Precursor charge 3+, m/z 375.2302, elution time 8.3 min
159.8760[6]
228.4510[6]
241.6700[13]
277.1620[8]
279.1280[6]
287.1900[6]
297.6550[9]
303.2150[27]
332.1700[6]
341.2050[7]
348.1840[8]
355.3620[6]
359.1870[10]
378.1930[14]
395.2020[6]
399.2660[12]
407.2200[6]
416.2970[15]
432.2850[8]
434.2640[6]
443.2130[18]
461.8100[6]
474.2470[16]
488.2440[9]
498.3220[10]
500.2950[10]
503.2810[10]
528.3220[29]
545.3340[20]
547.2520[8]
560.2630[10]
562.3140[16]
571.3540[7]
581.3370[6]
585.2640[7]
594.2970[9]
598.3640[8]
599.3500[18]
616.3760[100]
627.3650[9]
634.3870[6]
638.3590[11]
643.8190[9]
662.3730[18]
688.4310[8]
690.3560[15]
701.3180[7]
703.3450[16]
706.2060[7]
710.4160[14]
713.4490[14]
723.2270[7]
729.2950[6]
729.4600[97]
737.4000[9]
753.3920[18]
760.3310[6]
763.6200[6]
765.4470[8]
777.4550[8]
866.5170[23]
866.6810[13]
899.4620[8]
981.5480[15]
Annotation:
303.2150: y2
416.2970: y3
545.3340: y4
616.3760: y5
729.4600: y6
866.5170: y7
395.2020: b3
399.2660: y3-NH3
598.3640: y5-H2O
599.3500: y5-NH3
690.3560: b6-H2O
Plausible peptides:
1. EKHLAEIKR | 90%
Formula: C49H86N16O14
Calculated mass: 1122.6509 Da
Precursor error: +15.8 ppm
Backbone bonds with an ion: 6 of 8
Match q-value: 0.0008
From protein: Tumor protein D52 (TPD52, P55327)
Observed mass: 1122.669 Da
Order not fixed by the main ion series: E1-K2, K8-R9

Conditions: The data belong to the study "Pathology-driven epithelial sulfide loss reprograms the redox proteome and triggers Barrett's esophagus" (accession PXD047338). Organism: Homo sapiens. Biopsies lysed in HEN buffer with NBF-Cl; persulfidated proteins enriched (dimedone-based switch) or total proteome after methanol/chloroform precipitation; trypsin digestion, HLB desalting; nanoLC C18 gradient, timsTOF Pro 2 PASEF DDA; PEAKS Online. The protease here was trypsin. Analysis was carried out on timsTOF Pro 2.